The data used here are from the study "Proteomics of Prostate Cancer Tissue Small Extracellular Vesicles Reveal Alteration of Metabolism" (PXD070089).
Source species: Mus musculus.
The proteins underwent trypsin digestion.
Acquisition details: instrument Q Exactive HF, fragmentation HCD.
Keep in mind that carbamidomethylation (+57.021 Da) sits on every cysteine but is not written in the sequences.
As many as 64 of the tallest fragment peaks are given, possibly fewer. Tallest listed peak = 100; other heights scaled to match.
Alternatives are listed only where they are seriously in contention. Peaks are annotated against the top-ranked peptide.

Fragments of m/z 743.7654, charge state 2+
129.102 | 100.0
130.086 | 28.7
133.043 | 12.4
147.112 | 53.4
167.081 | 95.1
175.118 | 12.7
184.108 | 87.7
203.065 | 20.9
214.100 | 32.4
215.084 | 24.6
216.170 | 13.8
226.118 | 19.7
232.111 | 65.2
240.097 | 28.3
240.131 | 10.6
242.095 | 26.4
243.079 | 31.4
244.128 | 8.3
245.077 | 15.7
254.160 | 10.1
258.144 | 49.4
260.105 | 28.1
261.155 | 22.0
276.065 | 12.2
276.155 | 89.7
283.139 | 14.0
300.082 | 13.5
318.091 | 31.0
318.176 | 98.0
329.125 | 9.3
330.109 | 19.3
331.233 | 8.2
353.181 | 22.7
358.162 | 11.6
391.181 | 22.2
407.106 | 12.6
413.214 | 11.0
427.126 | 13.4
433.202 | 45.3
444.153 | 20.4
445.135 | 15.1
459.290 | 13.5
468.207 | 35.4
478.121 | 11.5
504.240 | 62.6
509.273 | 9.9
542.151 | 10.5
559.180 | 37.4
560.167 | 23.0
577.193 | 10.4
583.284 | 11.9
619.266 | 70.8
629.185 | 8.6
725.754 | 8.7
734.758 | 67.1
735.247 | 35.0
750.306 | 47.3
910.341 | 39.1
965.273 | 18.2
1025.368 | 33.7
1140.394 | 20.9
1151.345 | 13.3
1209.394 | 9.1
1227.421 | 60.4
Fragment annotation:
m/z 129.102: y1-18
m/z 130.086: y1-17
m/z 133.043: C(cam) immonium
m/z 147.112: y1
m/z 203.065: int SD
m/z 232.111: a2
m/z 242.095: b2-18
m/z 243.079: b2-17
m/z 244.128: y2-17
m/z 260.105: b2
m/z 261.155: y2
m/z 276.065: int DC
m/z 300.082: int SDD-18
m/z 318.091: int SDD
m/z 318.176: y3
m/z 329.125: b3-18
m/z 330.109: b3-17
m/z 407.106: int DCM
m/z 433.202: y4
m/z 444.153: b4-18
m/z 445.135: b4-17
m/z 478.121: int SDDC
m/z 504.240: y5
m/z 559.180: b5-18
m/z 560.167: b5-17
m/z 577.193: b5
m/z 619.266: y6
m/z 734.758: prec-18^2
m/z 735.247: prec-17^2
m/z 750.306: y7
m/z 910.341: y8
m/z 965.273: b8-18
m/z 1025.368: y9
m/z 1140.394: y10
m/z 1151.345: b10-18
m/z 1227.421: y11
Candidate sequences:
1. QMSDDCMDADGNK	confident
Modified residues: only the fixed ones
Elemental formula: C54H87N17O26S3
Calculated mass: 1485.5170 Da
Error: -0.5 ppm
Share of listed intensity explained: 64%
Backbone bonds with an ion: 11 of 12
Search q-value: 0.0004
Organism: Mus musculus
Precursor neutral mass: 1485.516 Da
Peptide ends: one end was not made by the enzyme
Stretches of unproven order: Q1-M2